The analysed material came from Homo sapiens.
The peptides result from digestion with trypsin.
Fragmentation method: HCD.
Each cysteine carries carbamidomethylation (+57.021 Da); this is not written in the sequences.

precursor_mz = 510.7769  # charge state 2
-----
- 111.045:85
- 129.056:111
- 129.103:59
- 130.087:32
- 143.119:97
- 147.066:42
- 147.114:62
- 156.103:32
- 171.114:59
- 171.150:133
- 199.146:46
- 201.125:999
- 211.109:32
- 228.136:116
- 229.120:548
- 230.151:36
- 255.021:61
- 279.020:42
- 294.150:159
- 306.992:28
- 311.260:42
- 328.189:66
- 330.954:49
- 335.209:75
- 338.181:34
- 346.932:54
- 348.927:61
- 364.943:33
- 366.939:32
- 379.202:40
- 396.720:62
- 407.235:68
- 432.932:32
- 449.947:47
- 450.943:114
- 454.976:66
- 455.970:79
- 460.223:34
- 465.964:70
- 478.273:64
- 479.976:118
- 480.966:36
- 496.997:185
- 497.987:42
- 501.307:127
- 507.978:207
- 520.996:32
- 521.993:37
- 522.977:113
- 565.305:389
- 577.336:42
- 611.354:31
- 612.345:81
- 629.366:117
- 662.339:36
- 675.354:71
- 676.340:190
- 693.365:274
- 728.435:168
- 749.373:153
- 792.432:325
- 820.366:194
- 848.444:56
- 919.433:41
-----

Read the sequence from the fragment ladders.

The precursor at m/z 510.7769, charge 2+, has a neutral mass of 1019.539 Da.

With water plus a proton (19.018) as the starting point, the y ladder from the C-terminus reads:
y1 147.114: +128.096 = K
y2 294.150: +147.036 = M(+15.99)
y3 407.235: +113.085 = L/I
y4 478.273: +71.038 = A
y5 565.305: +87.032 = S
y6 693.365: +128.060 = Q
y7 792.432: +99.067 = V
Last y -> MH+ (whole peptide): 228.11 = a gap that may be D + L/I, or E + V (this step gives no order)

For the b series, read from the N-terminus and start from a proton (1.007):
b2 229.120: +228.113 = a gap that may be D + L/I, or E + V, or M + P (this step gives no order)
b3 328.189: +99.069 = V

Together the steps give {228.113}VQSALM[+15.9949]K, with each open stretch written as its mass. Each L may be isoleucine.

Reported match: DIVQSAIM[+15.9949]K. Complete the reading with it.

228.113 = DI (calculated 228.111)
Peptide mass: 1019.532 Da (calculated).

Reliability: 99%
Ions assigned:
| m/z | ion |
|---|---|
| 201.125 | a2 |
| 229.120 | b2 |
| 565.305 | y5 |
| 792.432 | y7 |
| 693.365 | y6 |
| 676.340 | y6-NH3 |
| 728.435 | y7-CH4SO |
| 294.150 | y2 |
| 501.307 | y5-CH4SO |
| 629.366 | y6-CH4SO |
| 228.136 | internal-VQ |
| 675.354 | y6-H2O |
| 407.235 | y3 |
| 328.189 | b3 |
| 478.273 | y4 |
| 147.114 | y1 |
| 396.720 | y7^2 |
| 129.103 | y1-H2O |
| 230.151 | y2-CH4SO |
| 338.181 | y6-H2O^2 |
| 211.109 | b2-H2O |
| 130.087 | y1-NH3 |